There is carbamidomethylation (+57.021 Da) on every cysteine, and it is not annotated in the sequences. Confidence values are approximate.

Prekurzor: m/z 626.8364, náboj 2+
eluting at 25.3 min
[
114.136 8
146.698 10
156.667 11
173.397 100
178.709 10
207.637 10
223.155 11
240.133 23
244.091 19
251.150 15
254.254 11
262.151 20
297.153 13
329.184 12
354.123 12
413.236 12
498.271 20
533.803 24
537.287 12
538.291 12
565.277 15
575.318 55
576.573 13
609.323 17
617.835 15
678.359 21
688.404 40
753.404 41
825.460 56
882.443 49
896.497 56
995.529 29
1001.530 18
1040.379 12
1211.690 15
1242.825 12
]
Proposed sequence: GEGIAHIALESR - confident
Mods: none; Molecular formula: C53H89N17O18; Mass error: +0.9 ppm; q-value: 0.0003; Organism: Ferrimicrobium acidiphilum; Precursor neutral mass: 1251.658 Da
Fragment assignments: 223.16 is internal HI-CO, 244.09 is b3, 251.15 is internal HI, 262.15 is y2, 413.24 is y7++, 533.80 is y10++, 565.28 is b6, 575.32 is y5, 617.84 is prec-H2O++, 678.36 is b7, 688.40 is y6, 825.46 is y7, 896.50 is y8

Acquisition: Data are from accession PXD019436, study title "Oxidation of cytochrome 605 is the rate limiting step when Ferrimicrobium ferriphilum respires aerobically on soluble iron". The biological material was derived from Ferrimicrobium acidiphilum DSM 19497. Experimental condition: run type: fraction series; strain: DSM 19497; material: cells; fraction: basic reverse phase fraction 07. Proteins were cut into peptides with trypsin. Tandem mass spectra were obtained on Orbitrap Fusion by means of HCD fragmentation.